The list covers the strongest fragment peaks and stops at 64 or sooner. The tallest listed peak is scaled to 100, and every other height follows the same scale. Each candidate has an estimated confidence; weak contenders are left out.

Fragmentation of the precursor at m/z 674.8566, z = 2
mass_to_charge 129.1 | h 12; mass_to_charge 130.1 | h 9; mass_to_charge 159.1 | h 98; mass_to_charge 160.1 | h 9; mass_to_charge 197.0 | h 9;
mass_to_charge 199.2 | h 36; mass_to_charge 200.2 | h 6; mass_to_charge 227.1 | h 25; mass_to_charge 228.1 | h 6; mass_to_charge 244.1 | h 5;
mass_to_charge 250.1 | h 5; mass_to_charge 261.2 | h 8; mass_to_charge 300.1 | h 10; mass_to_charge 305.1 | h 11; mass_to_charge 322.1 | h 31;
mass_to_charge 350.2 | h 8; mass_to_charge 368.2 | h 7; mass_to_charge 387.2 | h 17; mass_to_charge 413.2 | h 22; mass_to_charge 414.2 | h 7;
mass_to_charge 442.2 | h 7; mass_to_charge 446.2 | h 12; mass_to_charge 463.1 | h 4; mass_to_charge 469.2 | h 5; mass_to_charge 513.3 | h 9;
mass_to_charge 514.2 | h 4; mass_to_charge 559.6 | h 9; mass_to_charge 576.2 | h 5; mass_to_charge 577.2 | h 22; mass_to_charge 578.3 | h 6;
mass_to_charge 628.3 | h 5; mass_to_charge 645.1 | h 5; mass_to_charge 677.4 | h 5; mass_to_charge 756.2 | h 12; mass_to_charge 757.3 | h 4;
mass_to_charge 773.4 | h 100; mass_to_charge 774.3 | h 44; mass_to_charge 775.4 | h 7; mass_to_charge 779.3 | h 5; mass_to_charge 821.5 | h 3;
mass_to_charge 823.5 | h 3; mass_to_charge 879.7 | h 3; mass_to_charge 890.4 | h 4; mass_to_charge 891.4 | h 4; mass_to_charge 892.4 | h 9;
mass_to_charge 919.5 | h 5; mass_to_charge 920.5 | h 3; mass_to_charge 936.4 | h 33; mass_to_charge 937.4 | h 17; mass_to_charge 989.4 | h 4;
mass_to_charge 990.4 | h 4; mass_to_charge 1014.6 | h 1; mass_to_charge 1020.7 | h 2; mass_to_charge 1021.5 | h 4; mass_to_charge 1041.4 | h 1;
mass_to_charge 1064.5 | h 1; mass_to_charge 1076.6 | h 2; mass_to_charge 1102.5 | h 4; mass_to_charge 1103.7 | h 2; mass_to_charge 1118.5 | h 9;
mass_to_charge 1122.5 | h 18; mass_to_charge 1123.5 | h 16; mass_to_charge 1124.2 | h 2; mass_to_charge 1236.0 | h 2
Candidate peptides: {"LLWYPVMNANK": "confident, 99%"}
PTMs: none
Share of listed intensity explained: 66%
Bonds covered: 6 of 10
Identified fragments:
261.2  y2+
446.2  y4+
577.2  y5+
773.4  y7+
387.2  y7++
936.4  y8+
1122.5  y9+
227.1  b2+
413.2  b3+
576.2  b4+
129.1  y1-H2O+
244.1  y2-NH3+
756.2  y7-NH3+
199.2  a2+
989.4  a8+
159.1  imm(W)
414.2  b3+ isotope
578.3  y5+ isotope
757.3  y7-NH3+ isotope
774.3  y7+ isotope
937.4  y8+ isotope

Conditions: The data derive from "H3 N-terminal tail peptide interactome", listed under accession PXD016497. The sample is from Xenopus laevis. The protein sample was treated with trypsin for digestion. The peptide ions were fragmented by HCD; the mass spectrometer was Orbitrap Fusion. Expect fragment mass errors of up to 0.5 m/z.